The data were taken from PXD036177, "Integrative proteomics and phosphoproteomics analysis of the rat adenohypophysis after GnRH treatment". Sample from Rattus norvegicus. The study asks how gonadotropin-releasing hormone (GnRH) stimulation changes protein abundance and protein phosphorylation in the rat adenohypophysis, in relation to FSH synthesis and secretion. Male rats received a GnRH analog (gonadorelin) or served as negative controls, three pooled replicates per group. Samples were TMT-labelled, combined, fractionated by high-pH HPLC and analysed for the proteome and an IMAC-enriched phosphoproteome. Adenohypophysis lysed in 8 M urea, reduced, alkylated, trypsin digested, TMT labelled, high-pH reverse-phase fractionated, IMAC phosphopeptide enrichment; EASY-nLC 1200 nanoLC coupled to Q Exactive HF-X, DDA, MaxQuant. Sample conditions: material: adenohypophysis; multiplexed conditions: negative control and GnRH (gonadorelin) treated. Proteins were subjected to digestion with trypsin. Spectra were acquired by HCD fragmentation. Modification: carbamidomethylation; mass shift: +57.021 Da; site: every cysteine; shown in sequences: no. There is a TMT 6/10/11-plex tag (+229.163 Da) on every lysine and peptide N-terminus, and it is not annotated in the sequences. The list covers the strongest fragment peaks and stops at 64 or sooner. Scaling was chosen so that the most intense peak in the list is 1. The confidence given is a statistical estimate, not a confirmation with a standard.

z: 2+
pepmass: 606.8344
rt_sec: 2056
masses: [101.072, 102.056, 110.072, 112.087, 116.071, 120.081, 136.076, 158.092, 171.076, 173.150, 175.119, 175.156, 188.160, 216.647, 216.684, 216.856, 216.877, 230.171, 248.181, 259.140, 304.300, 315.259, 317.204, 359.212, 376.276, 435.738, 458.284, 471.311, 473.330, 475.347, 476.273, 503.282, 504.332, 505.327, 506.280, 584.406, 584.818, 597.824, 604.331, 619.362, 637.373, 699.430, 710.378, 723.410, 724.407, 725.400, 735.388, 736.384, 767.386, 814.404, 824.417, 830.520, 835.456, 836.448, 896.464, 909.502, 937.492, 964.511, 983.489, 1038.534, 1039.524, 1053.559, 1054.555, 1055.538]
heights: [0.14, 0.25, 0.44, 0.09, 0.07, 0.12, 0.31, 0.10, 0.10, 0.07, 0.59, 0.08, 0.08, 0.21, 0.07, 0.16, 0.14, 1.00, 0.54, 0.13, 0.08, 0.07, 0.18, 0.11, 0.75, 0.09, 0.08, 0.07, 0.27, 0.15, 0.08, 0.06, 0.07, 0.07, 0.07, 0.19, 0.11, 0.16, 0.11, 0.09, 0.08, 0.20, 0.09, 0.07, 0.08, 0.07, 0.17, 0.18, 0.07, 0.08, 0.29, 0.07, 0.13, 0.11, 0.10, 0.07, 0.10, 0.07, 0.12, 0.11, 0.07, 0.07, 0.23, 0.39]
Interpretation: SWTYGITR
Certainty: 99%
Could also be: none
PTMs: only the fixed ones
Molecular formula: C53[13C]4H86N13[15N]O15
Monoisotopic mass: 1211.6502 Da
Mass error: +3.4 ppm
Share of listed intensity explained: 34%
Backbone bonds with an ion: 7 of 7
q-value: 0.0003
From protein: Pleckstrin homology domain containing A5 (Plekha5, E9PTG5)
Protein positions: 16-23
Observed mass: 1211.654 Da
Order not fixed by the main ion series: none
Fragment matches: imm R-NH3 at 112.087, imm Y at 136.076, y1-NH3+ at 158.092, y1+ at 175.119, whole tag at 230.171, y2-NH3+ at 259.140, b1+ at 317.204, b2+ at 503.282, precursor-H2O++ at 597.824, b3+ at 604.331, y6+ at 710.378, b4+ at 767.386, b5+ at 824.417, y7+ at 896.464, a6+ at 909.502, b6+ at 937.492, b7+ at 1038.534